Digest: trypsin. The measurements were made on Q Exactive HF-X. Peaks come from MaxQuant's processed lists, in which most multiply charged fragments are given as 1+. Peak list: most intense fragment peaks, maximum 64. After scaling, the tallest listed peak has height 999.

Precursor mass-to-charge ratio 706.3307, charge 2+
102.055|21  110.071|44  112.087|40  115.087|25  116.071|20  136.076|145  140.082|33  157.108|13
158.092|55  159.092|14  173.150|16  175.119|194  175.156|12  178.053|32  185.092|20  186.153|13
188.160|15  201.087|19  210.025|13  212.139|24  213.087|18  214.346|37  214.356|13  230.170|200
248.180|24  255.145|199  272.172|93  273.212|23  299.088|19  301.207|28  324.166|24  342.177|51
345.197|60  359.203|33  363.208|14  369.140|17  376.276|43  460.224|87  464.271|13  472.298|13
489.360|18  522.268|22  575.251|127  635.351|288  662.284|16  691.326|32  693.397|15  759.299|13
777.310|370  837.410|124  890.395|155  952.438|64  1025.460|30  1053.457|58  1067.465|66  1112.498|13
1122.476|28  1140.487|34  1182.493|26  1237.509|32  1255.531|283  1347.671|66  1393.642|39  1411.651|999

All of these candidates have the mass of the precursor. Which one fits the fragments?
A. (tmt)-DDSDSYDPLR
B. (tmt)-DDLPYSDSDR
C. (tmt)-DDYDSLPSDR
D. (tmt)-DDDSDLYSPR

D ((tmt)-DDDSDLYSPR). Compare the matched b and y ions: 6 for A, 5 for B, 5 for C and 16 for D.

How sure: almost certain, 99%
Peak assignments:
| m/z | ion |
|---|---|
| 112.09 | imm R-NH3 |
| 136.08 | imm Y |
| 157.11 | y1-H2O |
| 158.09 | y1-NH3 |
| 175.12 | y1 |
| 185.09 | internal SP |
| 230.17 | tag ion |
| 255.15 | y2-NH3 |
| 272.17 | y2 |
| 342.18 | y3-NH3 |
| 345.20 | b1 |
| 359.20 | y3 |
| 460.22 | b2 |
| 522.27 | y4 |
| 575.25 | b3 |
| 635.35 | y5 |
| 662.28 | b4 |
| 759.30 | b5-H2O |
| 777.31 | b5 |
| 837.41 | y7 |
| 890.40 | b6 |
| 952.44 | y8 |
| 1025.46 | a7 |
| 1053.46 | b7 |
| 1067.47 | y9 |
| 1112.50 | a8 |
| 1122.48 | b8-H2O |
| 1140.49 | b8 |
| 1411.65 | p |